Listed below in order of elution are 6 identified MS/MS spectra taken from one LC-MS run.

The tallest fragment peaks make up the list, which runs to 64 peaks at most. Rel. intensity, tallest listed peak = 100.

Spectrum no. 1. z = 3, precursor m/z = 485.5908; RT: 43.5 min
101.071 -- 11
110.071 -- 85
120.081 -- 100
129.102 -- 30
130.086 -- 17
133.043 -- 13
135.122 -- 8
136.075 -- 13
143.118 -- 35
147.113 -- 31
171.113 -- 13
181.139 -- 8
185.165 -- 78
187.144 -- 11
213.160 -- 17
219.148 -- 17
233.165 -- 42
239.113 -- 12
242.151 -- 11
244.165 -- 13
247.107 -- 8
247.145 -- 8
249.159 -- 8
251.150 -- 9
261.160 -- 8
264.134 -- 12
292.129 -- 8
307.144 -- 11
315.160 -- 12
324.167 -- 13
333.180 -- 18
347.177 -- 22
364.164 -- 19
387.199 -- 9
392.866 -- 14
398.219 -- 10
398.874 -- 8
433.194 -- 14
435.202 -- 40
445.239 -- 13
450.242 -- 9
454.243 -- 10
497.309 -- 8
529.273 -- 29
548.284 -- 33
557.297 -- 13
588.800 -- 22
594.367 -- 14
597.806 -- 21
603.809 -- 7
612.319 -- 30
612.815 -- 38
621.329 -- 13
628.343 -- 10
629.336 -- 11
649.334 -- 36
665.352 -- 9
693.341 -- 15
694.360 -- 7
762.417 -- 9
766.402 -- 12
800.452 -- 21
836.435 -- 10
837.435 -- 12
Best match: FLHTGHLTIAGC[+57.0215]K 99%
Peak annotations: 120.08 (Imm-F); 110.07 (Imm-H); 233.17 (a_2); 435.20 (y_4); 649.33 (y_6); 548.28 (y_5); 147.11 (y_1); 129.10 (y_1-H2O); 529.27 (y_10^2); 347.18 (b_6^2); 588.80 (y_11-H2O^2); 597.81 (y_11^2); 364.16 (y_3); 130.09 (y_1-NH3); 693.34 (b_6); 433.19 (internal HTGH); 133.04 (Imm-C(cam)); 445.24 (b_8-H2O^2); 239.11 (internal HT); 242.15 (internal IAG); 307.14 (y_2); 398.22 (b_3); 454.24 (b_8^2); 665.35 (a_6); 762.42 (y_7); 450.24 (y_8^2); 251.15 (internal LH); 398.87 (y_11^3); 261.16 (b_2)

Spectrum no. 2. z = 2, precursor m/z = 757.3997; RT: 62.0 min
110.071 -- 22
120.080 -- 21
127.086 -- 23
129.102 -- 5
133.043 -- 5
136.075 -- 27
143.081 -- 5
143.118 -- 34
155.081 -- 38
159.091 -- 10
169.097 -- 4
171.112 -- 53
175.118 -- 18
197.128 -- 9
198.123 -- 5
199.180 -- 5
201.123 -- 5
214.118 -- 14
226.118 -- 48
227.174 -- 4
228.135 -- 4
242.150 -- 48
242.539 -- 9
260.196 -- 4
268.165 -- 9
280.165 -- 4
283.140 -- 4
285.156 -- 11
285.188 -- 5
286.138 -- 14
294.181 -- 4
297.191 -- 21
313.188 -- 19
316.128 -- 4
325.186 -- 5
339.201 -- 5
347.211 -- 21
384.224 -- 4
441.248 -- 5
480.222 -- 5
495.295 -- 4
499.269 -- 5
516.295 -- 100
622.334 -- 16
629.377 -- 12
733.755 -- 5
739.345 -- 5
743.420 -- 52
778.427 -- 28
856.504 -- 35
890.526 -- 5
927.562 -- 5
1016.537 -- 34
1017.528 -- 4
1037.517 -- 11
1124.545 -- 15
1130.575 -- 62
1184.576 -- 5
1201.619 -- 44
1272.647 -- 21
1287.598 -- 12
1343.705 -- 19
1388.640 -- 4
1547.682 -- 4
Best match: AVAAANC[+57.0215]INIPLMR 99%
Peak annotations: 516.30 (y_4); 1130.58 (y_9); 171.11 (b_2); 743.42 (y_6); 242.15 (b_3); 1201.62 (y_10); 856.50 (y_7); 143.12 (a_2); 1016.54 (y_8); 1272.65 (y_11); 313.19 (b_4); 1343.71 (y_12); 175.12 (y_1); 214.12 (internal AAA); 629.38 (y_5); 133.04 (Imm-C(cam)); 325.19 (internal NIP); 1184.58 (y_10-NH3); 499.27 (y_4-NH3); 143.08 (internal AA); 384.22 (b_5); 228.14 (internal IN)

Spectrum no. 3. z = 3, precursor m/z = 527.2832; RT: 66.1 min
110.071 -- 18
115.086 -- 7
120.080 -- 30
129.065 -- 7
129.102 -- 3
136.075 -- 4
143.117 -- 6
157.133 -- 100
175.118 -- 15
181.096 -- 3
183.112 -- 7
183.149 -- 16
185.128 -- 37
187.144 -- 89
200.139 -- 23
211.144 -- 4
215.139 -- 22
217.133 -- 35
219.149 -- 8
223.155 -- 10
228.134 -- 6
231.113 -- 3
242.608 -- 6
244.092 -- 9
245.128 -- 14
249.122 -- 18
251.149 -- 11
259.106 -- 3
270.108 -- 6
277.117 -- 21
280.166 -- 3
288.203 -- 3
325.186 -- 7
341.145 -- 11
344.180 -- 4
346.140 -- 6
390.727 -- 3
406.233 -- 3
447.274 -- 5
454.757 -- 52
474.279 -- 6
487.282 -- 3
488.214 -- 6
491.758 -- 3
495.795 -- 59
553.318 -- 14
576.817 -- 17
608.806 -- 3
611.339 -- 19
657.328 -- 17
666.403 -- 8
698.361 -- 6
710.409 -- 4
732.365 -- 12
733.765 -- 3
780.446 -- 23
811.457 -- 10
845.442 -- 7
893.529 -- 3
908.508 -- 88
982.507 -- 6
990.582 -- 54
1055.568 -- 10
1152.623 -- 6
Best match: AIAGDPFPTVHWLR 99%
Peak annotations: 157.13 (a_2); 908.51 (y_7); 454.76 (y_7^2); 185.13 (b_2); 217.13 (internal PF-CO); 120.08 (Imm-F); 611.34 (y_4); 110.07 (Imm-H); 576.82 (y_9^2); 175.12 (y_1); 245.13 (internal PF); 341.15 (internal AGDP); 811.46 (y_6); 1055.57 (y_8); 244.09 (internal AGD); 129.07 (internal AG); 1152.62 (y_9); 270.11 (internal GDP); 474.28 (y_3); 698.36 (y_12^2); 710.41 (y_5); 406.23 (y_6^2); 288.20 (y_2)

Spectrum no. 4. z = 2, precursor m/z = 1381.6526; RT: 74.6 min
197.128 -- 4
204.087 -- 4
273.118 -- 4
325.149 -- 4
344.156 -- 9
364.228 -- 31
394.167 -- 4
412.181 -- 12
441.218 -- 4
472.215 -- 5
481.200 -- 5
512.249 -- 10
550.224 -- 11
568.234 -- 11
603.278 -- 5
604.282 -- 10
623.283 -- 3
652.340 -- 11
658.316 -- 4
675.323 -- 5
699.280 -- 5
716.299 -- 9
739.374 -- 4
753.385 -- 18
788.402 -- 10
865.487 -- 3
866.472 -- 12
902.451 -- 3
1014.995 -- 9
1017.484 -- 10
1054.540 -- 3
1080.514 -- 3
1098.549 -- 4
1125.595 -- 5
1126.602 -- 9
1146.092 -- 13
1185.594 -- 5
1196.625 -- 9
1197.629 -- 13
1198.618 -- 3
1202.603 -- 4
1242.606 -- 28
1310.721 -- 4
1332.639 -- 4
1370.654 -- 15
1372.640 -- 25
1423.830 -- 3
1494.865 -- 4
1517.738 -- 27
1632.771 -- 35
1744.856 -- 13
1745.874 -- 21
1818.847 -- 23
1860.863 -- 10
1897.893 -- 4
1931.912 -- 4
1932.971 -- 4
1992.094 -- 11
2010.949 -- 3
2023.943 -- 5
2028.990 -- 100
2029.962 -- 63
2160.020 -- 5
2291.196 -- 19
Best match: QGVGSSSMPLWDFQGSTMLTSQYVR 99%
Peak annotations: 2028.99 (y_17); 1632.77 (y_14); 1242.61 (y_11); 1517.74 (y_13); 1372.64 (parent-H2O^2); 1818.85 (y_15); 753.39 (y_6); 1370.65 (y_12); 866.47 (y_7); 412.18 (b_5-NH3); 652.34 (y_5); 512.25 (internal PLWD); 716.30 (b_8-H2O); 1015.00 (y_17^2); 2160.02 (y_18); 1185.59 (y_10); 603.28 (b_7); 325.15 (b_4-NH3); 273.12 (internal QGS); 1931.91 (y_16); 1098.55 (y_9); 1080.51 (y_18^2); 2010.95 (y_17-H2O)

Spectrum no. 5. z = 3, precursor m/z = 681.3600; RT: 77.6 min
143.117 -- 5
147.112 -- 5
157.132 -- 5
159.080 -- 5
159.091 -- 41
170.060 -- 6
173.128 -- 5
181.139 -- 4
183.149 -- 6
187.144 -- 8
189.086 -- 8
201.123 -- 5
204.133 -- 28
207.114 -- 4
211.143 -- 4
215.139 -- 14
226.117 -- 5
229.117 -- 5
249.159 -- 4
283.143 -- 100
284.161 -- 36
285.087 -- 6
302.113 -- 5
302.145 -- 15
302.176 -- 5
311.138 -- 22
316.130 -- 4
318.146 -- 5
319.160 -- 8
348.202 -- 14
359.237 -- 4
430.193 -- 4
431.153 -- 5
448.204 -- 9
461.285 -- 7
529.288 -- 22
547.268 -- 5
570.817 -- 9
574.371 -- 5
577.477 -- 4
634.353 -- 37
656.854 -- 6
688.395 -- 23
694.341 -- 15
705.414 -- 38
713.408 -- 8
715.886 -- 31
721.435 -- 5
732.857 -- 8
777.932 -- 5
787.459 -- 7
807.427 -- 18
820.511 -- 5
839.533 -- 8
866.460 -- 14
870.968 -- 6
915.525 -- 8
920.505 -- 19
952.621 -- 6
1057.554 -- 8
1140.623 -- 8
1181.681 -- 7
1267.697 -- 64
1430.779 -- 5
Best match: YFSTLYPLHILFVEDGK 99%
Peak annotations: 283.14 (a_2); 1267.70 (y_11); 634.35 (y_11^2); 715.89 (y_12^2); 204.13 (y_2); 529.29 (y_9^2); 311.14 (b_2); 920.51 (y_8); 807.43 (y_7); 694.34 (y_6); 866.46 (y_15^2); 215.14 (internal TL); 348.20 (internal PLH); 448.20 (y_4); 187.14 (internal TL-CO); 319.16 (y_3); 189.09 (internal ST); 1057.55 (y_9); 461.29 (internal PLHI); 183.15 (internal PL-CO); 574.37 (internal PLHIL); 201.12 (internal VE-CO); 229.12 (internal VE); 721.44 (internal PLHILF); 547.27 (y_5); 1430.78 (y_12); 147.11 (y_1); 430.19 (y_4-H2O); 211.14 (internal PL)

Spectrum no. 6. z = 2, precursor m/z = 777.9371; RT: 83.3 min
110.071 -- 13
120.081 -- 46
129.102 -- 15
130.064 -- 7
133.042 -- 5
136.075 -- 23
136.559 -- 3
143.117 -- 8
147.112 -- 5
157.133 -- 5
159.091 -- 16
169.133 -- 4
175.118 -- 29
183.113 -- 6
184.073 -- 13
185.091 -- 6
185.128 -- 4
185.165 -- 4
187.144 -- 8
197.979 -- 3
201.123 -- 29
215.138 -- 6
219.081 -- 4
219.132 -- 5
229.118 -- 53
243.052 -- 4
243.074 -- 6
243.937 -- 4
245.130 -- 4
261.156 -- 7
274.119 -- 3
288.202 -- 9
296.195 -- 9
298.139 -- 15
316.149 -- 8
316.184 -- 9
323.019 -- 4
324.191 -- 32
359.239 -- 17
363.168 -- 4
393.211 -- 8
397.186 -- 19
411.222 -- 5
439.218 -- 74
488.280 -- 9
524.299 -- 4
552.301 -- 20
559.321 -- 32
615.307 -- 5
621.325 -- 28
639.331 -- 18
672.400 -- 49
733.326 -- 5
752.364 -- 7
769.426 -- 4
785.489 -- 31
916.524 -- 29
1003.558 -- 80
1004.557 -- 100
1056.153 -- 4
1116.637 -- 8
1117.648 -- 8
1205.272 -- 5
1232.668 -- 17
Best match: [-17.0265]-QVIDISMILAEAIR 99%
Peak annotations: 1004.56 (y_9+i); 1003.56 (y_9); 439.22 (b_4); 229.12 (internal ID); 672.40 (y_6); 559.32 (y_5); 324.19 (b_3); 785.49 (y_7); 175.12 (y_1); 916.52 (y_8); 201.12 (internal IS); 621.33 (b_6-H2O); 552.30 (b_5); 639.33 (b_6); 359.24 (y_3); 298.14 (internal DIS-H2O); 296.20 (a_3); 288.20 (y_2); 488.28 (y_4); 316.15 (internal DIS); 1117.65 (y_10+i); 1116.64 (y_10); 752.36 (b_7-H2O); 183.11 (a_2); 157.13 (internal LA-CO); 411.22 (a_4); 219.08 (internal SM); 245.13 (internal MI); 185.13 (internal LA)

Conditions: The biological material was derived from Homo sapiens. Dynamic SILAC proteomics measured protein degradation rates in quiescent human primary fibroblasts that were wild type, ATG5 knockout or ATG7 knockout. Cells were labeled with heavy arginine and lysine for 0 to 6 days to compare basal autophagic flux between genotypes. Recorded for this sample: strain: HCA2-hTert; material: primary fibroblasts; genotype: ATG7 knockout; treatment: heavy SILAC labeling (13C6 Arg, 13C6 Lys); time: 2 days of labeling; medium: SILAC MEM with 15% dialyzed FBS; setting: confluent quiescent culture. Spectra were acquired by HCD fragmentation.